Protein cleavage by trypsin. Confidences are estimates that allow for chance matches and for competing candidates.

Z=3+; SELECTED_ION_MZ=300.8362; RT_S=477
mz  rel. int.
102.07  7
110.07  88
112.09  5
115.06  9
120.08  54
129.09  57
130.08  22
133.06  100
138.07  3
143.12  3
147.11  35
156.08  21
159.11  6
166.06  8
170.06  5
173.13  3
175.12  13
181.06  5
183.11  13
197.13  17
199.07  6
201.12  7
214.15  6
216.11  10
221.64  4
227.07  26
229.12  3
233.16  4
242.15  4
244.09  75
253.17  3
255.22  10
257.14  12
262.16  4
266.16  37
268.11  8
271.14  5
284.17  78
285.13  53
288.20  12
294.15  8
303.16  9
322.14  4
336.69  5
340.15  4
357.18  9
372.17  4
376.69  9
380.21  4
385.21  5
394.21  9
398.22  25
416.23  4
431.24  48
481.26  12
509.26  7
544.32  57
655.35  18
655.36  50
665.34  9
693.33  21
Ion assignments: 147.11 (y1 +K), 431.24 (y3 +FH), 544.32 (y4 +I), 336.69 (y5++ +Q), 394.21 (y6++ +D), 229.12 (b2 +ID), 357.18 (b3 +Q), 130.08 (y1-NH3), 266.16 (y2-H2O), 655.36 (y5-NH3), 385.21 (y6-H2O++), 340.15 (b3-NH3), 201.12 (a2), 398.22 (int(IFH)), 110.07 (immonium H), 120.08 (immonium F)
Peptide call: IDQIFHK
Match confidence: secure, 99%
Modifications: none | Elemental formula: C42H65N11O11 | Calculated monoisotopic mass: 899.4865 Da | Precursor error: +0.3 ppm | Share of listed intensity explained: 40% | Cleavages seen: 5 of 6 | Residues whose order the peaks leave open: F5-H6